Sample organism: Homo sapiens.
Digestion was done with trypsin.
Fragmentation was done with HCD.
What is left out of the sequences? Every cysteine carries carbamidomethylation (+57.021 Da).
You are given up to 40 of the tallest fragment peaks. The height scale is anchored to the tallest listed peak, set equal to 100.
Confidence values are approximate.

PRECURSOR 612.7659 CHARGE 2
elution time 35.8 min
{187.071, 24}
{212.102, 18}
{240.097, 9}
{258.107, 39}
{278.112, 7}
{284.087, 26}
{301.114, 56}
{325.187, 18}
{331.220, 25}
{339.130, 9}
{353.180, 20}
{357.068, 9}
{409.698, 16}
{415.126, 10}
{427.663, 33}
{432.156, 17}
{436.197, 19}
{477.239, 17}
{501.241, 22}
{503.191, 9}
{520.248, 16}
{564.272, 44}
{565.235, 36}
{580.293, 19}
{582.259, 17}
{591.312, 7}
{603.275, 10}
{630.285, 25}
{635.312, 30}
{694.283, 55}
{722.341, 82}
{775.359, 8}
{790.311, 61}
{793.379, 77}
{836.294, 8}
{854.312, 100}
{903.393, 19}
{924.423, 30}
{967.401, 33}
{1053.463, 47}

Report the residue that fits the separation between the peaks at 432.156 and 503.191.
The gap equals 71.035 and corresponds to alanine (A), which has a residue mass of 71.037.

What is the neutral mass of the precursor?
1223.517 Da; that is (m/z − 1.00728) times 2.

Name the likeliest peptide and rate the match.
(+43.01)-QEMASASSSQR - 99%

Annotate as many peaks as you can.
[(722.341, "y(7)"), (793.379, "y(8)"), (301.114, "b(2)"), (1053.463, "y(10)"), (564.272, "y(5)"), (924.423, "y(9)"), (635.312, "y(6)"), (284.087, "b(2)-NH3"), (477.239, "y(4)"), (432.156, "b(3)"), (415.126, "b(3)-NH3"), (503.191, "b(4)"), (775.359, "y(8)-H2O")]